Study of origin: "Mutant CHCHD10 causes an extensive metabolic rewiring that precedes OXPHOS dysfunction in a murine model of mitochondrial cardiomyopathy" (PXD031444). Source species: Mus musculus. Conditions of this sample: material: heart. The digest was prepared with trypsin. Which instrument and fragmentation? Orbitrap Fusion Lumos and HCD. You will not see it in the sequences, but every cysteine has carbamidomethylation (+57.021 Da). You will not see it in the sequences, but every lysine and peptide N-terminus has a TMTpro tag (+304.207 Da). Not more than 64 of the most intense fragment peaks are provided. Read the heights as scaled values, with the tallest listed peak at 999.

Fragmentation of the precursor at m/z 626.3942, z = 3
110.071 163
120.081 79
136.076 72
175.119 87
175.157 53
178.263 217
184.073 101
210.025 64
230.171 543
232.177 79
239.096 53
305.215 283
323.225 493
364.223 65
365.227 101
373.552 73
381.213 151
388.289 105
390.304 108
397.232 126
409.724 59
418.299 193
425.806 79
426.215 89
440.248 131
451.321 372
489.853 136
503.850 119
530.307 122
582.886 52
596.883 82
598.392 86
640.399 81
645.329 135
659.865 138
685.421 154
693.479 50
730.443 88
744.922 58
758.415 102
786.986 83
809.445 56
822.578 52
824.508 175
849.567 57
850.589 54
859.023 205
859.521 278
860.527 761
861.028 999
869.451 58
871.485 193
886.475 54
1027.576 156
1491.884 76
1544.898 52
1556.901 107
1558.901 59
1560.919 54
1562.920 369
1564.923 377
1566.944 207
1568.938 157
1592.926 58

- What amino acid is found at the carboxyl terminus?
  Lysine, written K.

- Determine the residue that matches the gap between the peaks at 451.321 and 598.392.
  The interval measures 147.071 and matches phenylalanine (F), residue mass 147.068.

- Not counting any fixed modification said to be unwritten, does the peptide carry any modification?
  No, nothing to report.

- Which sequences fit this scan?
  {"LKGVGESFK": "confident, 99%"}

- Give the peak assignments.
  y1 (451.321), y2 (598.392), y3 (685.421), y5 (871.485), y7 (1027.576), y8++ (730.443), b1 (418.299), b2++ (425.806), b4++ (503.850), b6++ (596.883), b7++ (640.399), a1 (390.304), imm F (120.081), tag ion (305.215)

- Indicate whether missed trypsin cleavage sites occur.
  Uncut after K2; total 1.

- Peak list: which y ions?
  y1, y2, y3, y5, y7 and y8.

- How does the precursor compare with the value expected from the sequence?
  Theoretical m/z = 626.3941, thus error = +0.2 ppm.

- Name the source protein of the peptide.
  Hypoxia up-regulated protein 1 (Hyou1, Q9JKR6), residues 521 to 529.